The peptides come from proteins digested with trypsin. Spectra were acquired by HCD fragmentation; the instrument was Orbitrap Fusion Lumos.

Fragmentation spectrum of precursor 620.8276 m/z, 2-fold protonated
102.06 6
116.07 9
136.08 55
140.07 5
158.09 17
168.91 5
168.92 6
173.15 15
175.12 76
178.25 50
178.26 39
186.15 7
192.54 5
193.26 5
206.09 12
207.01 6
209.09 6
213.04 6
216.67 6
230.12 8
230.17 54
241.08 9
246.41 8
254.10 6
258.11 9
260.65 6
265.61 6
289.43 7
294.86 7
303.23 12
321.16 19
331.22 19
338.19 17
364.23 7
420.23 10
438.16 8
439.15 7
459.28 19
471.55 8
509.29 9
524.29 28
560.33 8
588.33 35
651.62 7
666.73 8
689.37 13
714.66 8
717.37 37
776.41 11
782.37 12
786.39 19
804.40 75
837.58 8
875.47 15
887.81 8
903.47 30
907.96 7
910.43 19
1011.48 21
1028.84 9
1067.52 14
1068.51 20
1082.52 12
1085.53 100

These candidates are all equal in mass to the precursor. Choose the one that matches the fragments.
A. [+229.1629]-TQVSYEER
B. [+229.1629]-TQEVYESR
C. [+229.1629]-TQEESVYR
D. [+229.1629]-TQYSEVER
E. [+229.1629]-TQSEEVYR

Which one? C, [+229.1629]-TQEESVYR. The number of matched b and y ions is 5 for A, 6 for B, 11 for C, 5 for D and 8 for E.

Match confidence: 99%
What each peak is: 175.12 (y1) | 338.19 (y2) | 524.29 (y4) | 782.37 (y6) | 910.43 (y7) | 331.22 (b1) | 459.28 (b2) | 588.33 (b3) | 717.37 (b4) | 804.40 (b5) | 903.47 (b6) | 158.09 (y1-NH3) | 321.16 (y2-NH3) | 420.23 (y3-NH3) | 786.39 (b5-H2O) | 303.23 (a1) | 560.33 (a3) | 689.37 (a4) | 776.41 (a5) | 875.47 (a6) | 230.12 (QE-CO internal) | 258.11 (QE internal) | 102.06 (E immonium) | 136.08 (Y immonium) | 230.17 (cleaved tag)